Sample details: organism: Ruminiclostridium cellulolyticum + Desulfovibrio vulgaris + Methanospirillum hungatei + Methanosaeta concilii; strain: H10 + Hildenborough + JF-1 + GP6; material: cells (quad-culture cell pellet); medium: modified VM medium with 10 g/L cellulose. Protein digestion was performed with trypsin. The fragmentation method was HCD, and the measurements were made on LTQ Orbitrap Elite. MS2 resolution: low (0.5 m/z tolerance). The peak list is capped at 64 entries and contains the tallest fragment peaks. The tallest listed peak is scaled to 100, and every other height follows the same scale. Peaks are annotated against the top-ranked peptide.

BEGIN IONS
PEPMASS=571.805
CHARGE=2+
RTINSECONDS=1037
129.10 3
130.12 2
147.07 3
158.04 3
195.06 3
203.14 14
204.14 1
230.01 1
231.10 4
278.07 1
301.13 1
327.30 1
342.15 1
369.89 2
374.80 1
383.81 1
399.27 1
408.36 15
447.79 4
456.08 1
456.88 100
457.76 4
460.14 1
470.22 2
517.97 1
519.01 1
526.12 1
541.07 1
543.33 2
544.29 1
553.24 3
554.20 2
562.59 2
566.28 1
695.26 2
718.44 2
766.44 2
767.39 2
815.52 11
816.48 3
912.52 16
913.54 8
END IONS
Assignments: y1+ (147.07); y6+ (718.44); y7+ (815.52); y7++ (408.36); y8+ (912.52); y8++ (456.88); b2+ (231.10); y1-H2O+ (129.10); y8-H2O++ (447.79); a2+ (203.14); y7+ isotope (816.48); y8+ isotope (913.54)
Candidates: {"MVPPAYHSIK": 0.90}
PTMs: none; Elemental formula: C53H83N13O13S; Monoisotopic mass: 1141.5954 Da; Share of listed intensity explained: 79%; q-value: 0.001; Source protein: Pirin domain protein (Ccel_2756, B8I7I9); Location: 127-136; Precursor neutral mass: 1141.595 Da; Residues whose order the peaks leave open: M1-V2, A5-I9